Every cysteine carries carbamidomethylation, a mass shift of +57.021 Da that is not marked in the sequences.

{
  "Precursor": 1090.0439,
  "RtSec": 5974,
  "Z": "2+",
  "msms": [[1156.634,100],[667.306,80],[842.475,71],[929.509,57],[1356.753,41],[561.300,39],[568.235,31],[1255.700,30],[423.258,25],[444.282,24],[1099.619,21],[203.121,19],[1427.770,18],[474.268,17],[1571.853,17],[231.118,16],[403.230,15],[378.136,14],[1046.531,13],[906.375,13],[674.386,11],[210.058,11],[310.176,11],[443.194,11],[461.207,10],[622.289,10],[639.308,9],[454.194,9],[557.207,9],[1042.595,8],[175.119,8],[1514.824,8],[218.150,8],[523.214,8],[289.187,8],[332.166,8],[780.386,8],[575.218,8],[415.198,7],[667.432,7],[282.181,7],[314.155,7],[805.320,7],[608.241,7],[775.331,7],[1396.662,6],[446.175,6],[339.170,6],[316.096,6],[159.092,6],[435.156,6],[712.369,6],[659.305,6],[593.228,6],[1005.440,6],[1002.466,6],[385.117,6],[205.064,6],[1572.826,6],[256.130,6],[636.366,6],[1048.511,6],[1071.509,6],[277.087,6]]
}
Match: MVTEM(ox)GSATVGGISPALSANAAK
How sure: very strong
Modified residues: oxidation on M5
Calculated monoisotopic mass: 2178.0661 Da
Mass error: +3.3 ppm
Share of listed intensity explained: 61%
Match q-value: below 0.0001
Protein: Intermediate filament protein ifb-1 (ifb-1, Q19289)
Protein positions: 50-72
Residues the ladder does not order: M1-V2, S7-A8, P15-A16, A22-K23
Peak identities: {"203.12": "a2", "205.06": "internal M(ox)G", "218.15": "y2", "231.12": "b2", "256.13": "internal SPA", "277.09": "internal EM(ox)", "282.18": "internal PAL", "289.19": "y3", "314.16": "b3-H2O", "332.17": "b3", "378.14": "internal TEM(ox)", "403.23": "y4", "435.16": "internal TEM(ox)G", "443.19": "b4-H2O", "461.21": "b4", "474.27": "y5", "561.30": "y6", "608.24": "b5", "674.39": "y7", "805.32": "b8-H2O", "842.48": "y9", "906.38": "b9-H2O", "929.51": "y10", "1005.44": "b10-H2O", "1042.60": "y11", "1099.62": "y12", "1156.63": "y13", "1255.70": "y14", "1356.75": "y15", "1514.82": "y17", "1571.85": "y18"}

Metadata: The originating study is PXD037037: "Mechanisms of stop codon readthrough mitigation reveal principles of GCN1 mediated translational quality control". The study covers Caenorhabditis elegans and Homo sapiens. The protease here was trypsin. MS instrument: Q Exactive HF | fragmentation: HCD.